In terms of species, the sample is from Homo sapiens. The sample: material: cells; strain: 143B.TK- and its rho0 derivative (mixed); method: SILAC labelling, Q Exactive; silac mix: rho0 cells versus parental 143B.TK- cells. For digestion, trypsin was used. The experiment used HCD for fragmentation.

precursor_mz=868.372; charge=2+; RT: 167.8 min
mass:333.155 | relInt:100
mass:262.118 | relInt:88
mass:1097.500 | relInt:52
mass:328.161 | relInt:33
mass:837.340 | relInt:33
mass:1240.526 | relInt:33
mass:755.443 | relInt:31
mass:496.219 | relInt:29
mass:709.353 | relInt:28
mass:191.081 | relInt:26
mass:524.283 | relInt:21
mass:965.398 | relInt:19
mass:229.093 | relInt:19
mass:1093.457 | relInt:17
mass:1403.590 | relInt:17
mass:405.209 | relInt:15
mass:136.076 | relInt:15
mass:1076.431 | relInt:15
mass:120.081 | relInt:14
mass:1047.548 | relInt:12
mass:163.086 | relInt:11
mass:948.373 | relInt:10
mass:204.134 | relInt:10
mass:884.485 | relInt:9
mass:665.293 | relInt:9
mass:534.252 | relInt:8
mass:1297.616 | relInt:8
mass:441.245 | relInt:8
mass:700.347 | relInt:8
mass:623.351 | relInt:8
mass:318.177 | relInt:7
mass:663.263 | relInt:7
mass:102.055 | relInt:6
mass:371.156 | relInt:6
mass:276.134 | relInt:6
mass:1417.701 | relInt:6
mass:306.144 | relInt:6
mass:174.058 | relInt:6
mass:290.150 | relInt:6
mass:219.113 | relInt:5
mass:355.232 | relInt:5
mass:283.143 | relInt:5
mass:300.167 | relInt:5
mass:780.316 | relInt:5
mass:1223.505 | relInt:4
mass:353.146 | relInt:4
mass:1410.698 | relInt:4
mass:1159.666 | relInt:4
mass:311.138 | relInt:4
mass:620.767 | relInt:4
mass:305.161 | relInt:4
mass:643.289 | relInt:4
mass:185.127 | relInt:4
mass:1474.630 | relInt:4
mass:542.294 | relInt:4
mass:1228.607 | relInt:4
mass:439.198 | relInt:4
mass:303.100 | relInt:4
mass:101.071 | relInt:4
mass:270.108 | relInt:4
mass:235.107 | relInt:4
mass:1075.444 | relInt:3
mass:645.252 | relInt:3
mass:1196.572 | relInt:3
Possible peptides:
* (carb)-FAAYFQQGDMESNGK (prob. 99%)
Chemical formula: C75H106N20O26S
Theoretical neutral mass: 1734.7308 Da
Explained intensity: 63%
Bond coverage: 13 of 14
Source protein: Glucose-6-phosphate isomerase (GPI, P06744)
Protein positions: 348-362
Order taken from the database: G14-K15
Matched peaks: y_2+ at 204.134 | y_3+ at 318.177 | y_4+ at 405.209 | y_5+ at 534.252 | y_6+ at 665.293 | y_7+ at 780.316 | y_8+ at 837.340 | y_9+ at 965.398 | y_10+ at 1093.457 | y_11+ at 1240.526 | y_11++ at 620.767 | y_12+ at 1403.590 | y_13+ at 1474.630 | b_1+ at 191.081 | b_2+ at 262.118 | b_3+ at 333.155 | b_4+ at 496.219 | b_5+ at 643.289 | y_3-H2O+ at 300.167 | y_9-NH3+ at 948.373 | y_10-H2O+ at 1075.444 | y_10-NH3+ at 1076.431 | y_11-NH3+ at 1223.505 | a_1+ at 163.086 | a_3+ at 305.161 | AY internal at 235.107 | FQ internal at 276.134 | YF-CO internal at 283.143 | AAY internal at 306.144 | YF internal at 311.138 | YFQ internal at 439.198 | imm Q at 101.071 | imm E at 102.055 | imm F at 120.081 | imm Y at 136.076